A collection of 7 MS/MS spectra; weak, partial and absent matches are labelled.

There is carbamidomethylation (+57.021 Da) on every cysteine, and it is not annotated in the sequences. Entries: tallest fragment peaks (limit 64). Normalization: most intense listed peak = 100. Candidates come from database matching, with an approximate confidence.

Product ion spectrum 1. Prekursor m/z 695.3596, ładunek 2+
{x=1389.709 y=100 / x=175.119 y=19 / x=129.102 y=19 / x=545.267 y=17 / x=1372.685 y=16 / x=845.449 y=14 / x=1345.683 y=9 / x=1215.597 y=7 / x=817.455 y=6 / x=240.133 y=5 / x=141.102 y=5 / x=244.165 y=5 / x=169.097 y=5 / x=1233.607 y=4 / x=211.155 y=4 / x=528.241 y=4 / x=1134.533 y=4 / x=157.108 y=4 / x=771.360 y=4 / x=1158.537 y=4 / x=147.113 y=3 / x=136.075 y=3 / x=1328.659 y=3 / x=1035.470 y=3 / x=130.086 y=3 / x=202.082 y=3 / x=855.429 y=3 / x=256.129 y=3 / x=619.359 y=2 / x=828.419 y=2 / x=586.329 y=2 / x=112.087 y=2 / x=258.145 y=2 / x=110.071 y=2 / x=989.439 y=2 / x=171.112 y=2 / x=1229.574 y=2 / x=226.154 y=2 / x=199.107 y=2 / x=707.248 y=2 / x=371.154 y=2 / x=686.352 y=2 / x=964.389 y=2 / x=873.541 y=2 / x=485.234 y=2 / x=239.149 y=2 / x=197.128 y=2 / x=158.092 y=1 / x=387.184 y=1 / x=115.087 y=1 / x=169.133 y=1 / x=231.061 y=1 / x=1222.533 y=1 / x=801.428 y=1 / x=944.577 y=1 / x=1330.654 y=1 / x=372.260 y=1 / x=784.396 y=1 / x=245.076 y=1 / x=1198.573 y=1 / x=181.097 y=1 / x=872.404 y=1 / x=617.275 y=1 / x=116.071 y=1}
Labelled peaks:
112.087  imm. R-NH3
136.075  imm. Y
157.108  y1-H2O
158.092  y1-NH3
175.119  y1
239.149  b2-NH3
256.129  int. PGT
371.154  int. PGTD
528.241  y5-NH3
545.267  y5
619.359  b5
686.352  prec-H2O++
771.360  y7
817.455  a7
828.419  b7-NH3
845.449  b7
872.404  y8
1035.470  y9
1134.533  y10
1198.573  b11-NH3
1215.597  b11
1233.607  y11
1389.709  prec
Peptide matches:
- RVVYTPEPGTDR (confidence 99%)
Modified residues: none
Share of listed intensity explained: 62%
Order taken from the database: P6-E7, P8-D11

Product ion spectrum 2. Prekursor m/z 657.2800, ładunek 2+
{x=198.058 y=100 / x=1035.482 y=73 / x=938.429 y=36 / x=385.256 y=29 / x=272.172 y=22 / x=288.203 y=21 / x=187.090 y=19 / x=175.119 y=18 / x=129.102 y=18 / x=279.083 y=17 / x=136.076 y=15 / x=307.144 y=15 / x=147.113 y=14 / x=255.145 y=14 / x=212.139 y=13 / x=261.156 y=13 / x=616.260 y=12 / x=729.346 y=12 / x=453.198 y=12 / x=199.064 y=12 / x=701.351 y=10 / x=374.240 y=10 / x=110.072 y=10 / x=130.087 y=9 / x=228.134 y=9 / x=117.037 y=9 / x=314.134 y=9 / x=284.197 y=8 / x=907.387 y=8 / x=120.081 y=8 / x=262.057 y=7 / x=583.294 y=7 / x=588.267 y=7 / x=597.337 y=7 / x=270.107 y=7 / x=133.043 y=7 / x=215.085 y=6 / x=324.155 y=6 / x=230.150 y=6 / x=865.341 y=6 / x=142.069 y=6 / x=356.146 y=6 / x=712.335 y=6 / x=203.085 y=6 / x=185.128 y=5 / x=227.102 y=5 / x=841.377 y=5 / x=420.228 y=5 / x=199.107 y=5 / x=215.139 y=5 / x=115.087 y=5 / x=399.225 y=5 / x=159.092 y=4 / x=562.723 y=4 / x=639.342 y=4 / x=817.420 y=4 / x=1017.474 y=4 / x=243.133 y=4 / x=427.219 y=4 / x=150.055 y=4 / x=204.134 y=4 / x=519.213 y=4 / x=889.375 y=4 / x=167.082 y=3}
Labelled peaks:
129.102  y1-H2O
130.087  y1-NH3
133.043  imm. C(cam)
136.076  imm. Y
147.113  y1
215.085  b2-CH4SO
279.083  b2
307.144  y2
324.155  int. PPE
356.146  int. PEE
420.228  y3
453.198  int. PPEE
583.294  y4
616.260  int. PPEEY
712.335  y5
729.346  int. PPEEYL
841.377  y6
938.429  y7
1017.474  y8-H2O
1035.482  y8
Peptide matches:
- MM[Oxidation]PPEEYLCK (confidence 80%)
- M[Oxidation]MPPEEYLCK (confidence 20%)

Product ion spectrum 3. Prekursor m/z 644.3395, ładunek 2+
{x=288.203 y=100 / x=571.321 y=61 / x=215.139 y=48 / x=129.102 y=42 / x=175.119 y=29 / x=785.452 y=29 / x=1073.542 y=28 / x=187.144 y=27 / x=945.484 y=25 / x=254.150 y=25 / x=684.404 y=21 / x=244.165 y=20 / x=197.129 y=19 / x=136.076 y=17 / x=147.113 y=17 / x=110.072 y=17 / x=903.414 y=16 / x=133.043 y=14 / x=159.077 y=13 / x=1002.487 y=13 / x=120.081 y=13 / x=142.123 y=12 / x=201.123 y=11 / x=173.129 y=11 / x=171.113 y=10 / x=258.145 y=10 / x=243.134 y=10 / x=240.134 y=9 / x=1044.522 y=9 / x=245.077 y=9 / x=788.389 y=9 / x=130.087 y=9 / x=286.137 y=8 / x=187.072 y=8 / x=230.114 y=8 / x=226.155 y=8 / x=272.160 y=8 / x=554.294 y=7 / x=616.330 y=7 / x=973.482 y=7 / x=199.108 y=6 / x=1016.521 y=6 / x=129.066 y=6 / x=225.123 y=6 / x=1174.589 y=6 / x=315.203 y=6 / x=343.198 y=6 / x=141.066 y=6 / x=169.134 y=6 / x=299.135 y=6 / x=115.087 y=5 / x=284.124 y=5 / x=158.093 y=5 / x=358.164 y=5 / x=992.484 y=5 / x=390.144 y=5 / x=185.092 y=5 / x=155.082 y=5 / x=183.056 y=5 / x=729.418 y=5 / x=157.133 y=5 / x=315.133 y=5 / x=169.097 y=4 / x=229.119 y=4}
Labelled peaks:
129.066  int. GA
133.043  imm. C(cam)
141.066  int. TG-H2O
158.093  y1-NH3
159.077  int. TG
169.097  int. PA
175.119  y1
187.072  int. AD
187.144  a2
197.129  b2-H2O
201.123  int. DL-CO
215.139  b2
229.119  int. DL
230.114  int. TGA
244.165  a3
254.150  b3-H2O
272.160  b3
284.124  int. PAD
288.203  y2
315.203  a4
343.198  b4
390.144  int. TGAC
554.294  y5-NH3
571.321  y5
684.404  y6
785.452  y7
945.484  y8
1016.521  y9
1073.542  y10
1174.589  y11
Peptide matches:
- ITGACTLPADLR (confidence 99%)
Modified residues: only the fixed ones
Share of listed intensity explained: 63%
Order taken from the database: P8-D10

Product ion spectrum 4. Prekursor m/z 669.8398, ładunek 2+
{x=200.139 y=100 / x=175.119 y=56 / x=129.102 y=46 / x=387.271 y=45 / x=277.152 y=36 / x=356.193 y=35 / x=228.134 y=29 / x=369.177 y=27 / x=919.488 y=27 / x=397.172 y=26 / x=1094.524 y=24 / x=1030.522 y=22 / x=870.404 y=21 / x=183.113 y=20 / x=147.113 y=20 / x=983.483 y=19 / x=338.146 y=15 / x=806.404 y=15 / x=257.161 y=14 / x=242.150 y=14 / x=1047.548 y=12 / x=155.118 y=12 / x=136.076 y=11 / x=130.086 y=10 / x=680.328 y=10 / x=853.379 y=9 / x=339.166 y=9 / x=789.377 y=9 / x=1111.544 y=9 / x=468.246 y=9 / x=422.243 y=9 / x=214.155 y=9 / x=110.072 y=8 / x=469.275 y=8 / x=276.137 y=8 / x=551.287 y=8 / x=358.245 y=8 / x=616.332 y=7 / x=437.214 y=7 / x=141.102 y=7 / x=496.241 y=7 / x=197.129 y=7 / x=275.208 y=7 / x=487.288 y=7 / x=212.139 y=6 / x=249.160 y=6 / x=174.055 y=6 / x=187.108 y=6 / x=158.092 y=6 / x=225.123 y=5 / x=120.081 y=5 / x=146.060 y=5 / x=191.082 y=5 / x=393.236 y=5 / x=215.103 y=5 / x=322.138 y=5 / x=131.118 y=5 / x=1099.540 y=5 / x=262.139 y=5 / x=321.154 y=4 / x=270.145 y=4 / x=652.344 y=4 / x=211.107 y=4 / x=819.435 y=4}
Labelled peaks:
129.102  y1-H2O
130.086  y1-NH3
147.113  y1
200.139  a2
211.107  b2-NH3
228.134  b2
275.208  y2
339.166  b3-NH3
356.193  b3
358.245  y3-CH4SO
422.243  y3
469.275  b4
487.288  y4-CH4SO
551.287  y4
616.332  y5-CH4SO
680.328  y5
806.404  y6-CH4SO
853.379  y6-NH3
870.404  y6
919.488  y7-CH4SO
983.483  y7
1047.548  y8-CH4SO
1094.524  y8-NH3
1111.544  y8
Peptide matches:
- NLQLW[Trp->Kynurenin]EEM[Oxidation]KK (confidence 90%)
Modified residues: oxidation to kynurenine on W5 and oxidation on M8
Share of listed intensity explained: 50%
Order taken from the database: N1-L2

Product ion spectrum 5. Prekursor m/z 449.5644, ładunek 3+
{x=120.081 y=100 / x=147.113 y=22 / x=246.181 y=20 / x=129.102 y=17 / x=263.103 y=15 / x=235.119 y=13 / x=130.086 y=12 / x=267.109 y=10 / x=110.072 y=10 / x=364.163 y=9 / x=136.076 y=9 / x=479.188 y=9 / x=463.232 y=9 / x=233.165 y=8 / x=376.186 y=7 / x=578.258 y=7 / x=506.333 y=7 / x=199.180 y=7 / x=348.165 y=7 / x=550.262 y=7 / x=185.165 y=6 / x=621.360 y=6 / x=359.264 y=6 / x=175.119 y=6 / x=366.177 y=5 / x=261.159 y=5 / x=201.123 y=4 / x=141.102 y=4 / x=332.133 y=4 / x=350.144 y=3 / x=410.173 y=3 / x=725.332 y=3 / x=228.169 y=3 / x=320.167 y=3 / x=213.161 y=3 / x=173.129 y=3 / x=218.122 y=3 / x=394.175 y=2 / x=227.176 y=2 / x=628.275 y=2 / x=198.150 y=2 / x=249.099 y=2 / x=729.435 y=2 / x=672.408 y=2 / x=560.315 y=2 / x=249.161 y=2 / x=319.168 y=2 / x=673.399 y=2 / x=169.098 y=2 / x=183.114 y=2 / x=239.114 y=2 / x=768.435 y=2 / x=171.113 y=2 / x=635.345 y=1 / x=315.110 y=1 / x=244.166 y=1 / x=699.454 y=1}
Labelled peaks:
110.072  imm. H
120.081  imm. F
129.102  y1-H2O
130.086  y1-NH3
147.113  y1
185.165  int. IV-CO
213.161  int. IV
228.169  y2-H2O
233.165  int. FI-CO
235.119  int. PH
239.114  int. HE-CO
246.181  y2
249.099  int. HE-H2O
261.159  int. FI
263.103  int. FD
267.109  int. HE
332.133  b3-H2O
348.165  int. HEV-H2O
350.144  b3
359.264  y3
364.163  int. PHE
366.177  int. HEV
376.186  int. EVF
410.173  int. FDF
463.232  int. PHEV
479.188  b4
506.333  y4
550.262  a5
578.258  b5
621.360  y5
725.332  b6
768.435  y6
Peptide matches:
- DPHEVFDFIVK isolated at M+1 (confidence 99%)
Modified residues: none
Share of listed intensity explained: 83%
Order taken from the database: D1-H3

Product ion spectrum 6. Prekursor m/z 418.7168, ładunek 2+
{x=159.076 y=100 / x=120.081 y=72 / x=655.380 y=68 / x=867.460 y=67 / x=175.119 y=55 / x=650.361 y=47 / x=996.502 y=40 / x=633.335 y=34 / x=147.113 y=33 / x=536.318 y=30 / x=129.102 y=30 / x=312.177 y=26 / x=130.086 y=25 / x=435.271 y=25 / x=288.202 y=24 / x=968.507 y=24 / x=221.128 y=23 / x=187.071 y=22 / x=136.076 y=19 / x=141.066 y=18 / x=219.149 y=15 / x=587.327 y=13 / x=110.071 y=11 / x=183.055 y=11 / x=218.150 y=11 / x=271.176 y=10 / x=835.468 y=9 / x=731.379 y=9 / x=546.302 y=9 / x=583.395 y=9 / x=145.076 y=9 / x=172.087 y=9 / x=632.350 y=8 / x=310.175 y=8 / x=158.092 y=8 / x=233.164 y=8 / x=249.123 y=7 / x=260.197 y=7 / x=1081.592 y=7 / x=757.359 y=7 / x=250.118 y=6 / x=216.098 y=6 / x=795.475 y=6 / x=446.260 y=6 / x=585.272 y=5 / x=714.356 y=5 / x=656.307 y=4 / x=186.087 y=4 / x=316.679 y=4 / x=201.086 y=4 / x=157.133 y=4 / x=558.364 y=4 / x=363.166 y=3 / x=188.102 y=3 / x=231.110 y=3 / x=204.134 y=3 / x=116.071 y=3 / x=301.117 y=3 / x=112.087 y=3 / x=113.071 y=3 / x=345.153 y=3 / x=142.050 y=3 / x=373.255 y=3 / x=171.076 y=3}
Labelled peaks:
112.087  imm. R-NH3
120.081  imm. F
158.092  y1-NH3
159.076  a2
175.119  y1
186.087  int. AN
187.071  b2
188.102  int. NT-CO
216.098  int. NT
221.128  int. TF-CO
231.110  int. TF-H2O
249.123  int. TF
271.176  y2-NH3
288.202  y2
301.117  b3
316.679  y5-H2O++
345.153  int. NTF-H2O
363.166  int. NTF
435.271  y3
536.318  y4
632.350  y5-H2O
633.335  y5-NH3
650.361  y5
Peptide matches:
- DANTFIR (confidence 99%)
Modified residues: none
Share of listed intensity explained: 47%
Order taken from the database: D1-A2

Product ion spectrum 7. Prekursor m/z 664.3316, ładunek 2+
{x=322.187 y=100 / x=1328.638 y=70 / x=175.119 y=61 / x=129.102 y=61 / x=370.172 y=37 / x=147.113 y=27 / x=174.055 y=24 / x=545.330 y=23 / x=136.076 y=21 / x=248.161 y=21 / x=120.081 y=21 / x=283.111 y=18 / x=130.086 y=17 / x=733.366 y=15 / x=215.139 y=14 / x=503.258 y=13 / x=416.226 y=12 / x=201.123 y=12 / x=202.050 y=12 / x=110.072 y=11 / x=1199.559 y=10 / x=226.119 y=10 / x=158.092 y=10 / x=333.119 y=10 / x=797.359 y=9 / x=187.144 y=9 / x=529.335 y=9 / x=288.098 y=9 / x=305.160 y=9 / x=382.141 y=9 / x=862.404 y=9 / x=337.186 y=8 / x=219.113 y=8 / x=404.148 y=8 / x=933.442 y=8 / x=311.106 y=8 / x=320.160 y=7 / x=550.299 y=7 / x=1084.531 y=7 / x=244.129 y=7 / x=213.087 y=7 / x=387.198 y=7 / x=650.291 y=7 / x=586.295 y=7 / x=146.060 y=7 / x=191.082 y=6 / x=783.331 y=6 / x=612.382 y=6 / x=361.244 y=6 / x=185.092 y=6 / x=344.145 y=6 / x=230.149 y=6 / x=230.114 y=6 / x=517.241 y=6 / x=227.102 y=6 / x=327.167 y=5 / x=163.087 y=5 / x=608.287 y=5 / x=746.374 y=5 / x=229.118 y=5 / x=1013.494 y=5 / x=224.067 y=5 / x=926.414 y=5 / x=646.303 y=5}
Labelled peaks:
129.102  y1-H2O
130.086  y1-NH3
136.076  imm. Y
147.113  y1
226.119  b2-H2O
227.102  b2-NH3
230.149  y2-H2O
244.129  b2
248.161  y2
361.244  y3
545.330  y5
746.374  y6-NH3
783.331  b6
1013.494  y8
1084.531  y9
1199.559  y10
Peptide matches:
- KDASYW[Dioxidation]PSLTK (confidence 90%)
Modified residues: dioxidation on W6
Share of listed intensity explained: 27%
Order taken from the database: S4-W6, P7-S8

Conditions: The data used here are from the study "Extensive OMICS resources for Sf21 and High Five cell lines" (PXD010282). Species in the dataset: Spodoptera frugiperda and Trichoplusia ni. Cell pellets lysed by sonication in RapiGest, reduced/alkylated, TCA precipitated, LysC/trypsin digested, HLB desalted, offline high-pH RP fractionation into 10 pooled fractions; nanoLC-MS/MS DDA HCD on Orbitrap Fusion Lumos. Enzymatic digestion was performed using trypsin. The peak lists were processed by MaxQuant, which moves fragments of known charge to their 1+ m/z.